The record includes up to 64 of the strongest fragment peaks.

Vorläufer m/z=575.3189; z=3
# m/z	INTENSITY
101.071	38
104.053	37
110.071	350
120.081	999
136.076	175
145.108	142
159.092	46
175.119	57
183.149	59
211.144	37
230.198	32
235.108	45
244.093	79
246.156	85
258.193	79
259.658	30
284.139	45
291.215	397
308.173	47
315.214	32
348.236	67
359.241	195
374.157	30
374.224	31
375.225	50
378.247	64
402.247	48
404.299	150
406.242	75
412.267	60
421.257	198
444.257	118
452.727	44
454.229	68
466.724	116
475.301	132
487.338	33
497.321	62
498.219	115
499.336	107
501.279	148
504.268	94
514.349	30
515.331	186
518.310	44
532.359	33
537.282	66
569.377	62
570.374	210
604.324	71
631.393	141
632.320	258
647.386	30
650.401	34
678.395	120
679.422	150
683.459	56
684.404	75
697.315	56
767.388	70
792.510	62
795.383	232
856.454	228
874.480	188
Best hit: (itraq4)-LENMYHLFQLK(itraq4) [near certain, 99%]
PTMs: an iTRAQ 4-plex tag on the N-terminus and an iTRAQ 4-plex tag on K11; Molecular formula: C75[13C]6H126N18[15N]2O19S; Monoisotopic mass: 1722.9371 Da; Error: -1.3 ppm; Intensity explained: 56%; Cleavages seen: 9 of 10; Organism: Mus musculus
Fragment ions:
120.08	imm. F
291.22	y1
110.07	imm. H
632.32	b4
795.38	b5
359.24	a2
515.33	y3-NH3
136.08	imm. Y
404.30	y2
679.42	y4
501.28	b3
145.11	whole tag
466.72	b6++
244.09	int. EN
258.19	b1
604.32	a4
767.39	a5
792.51	y5
101.07	imm. Q
104.05	imm. M
532.36	y3
230.20	a1
514.35	y3-H2O

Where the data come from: Material from Mus musculus was analysed. Recorded for this sample: material: sperm; itraq mix: Cmtm4 knockout and wild type. Protease for the digest: trypsin. Spectrometer: Q Exactive.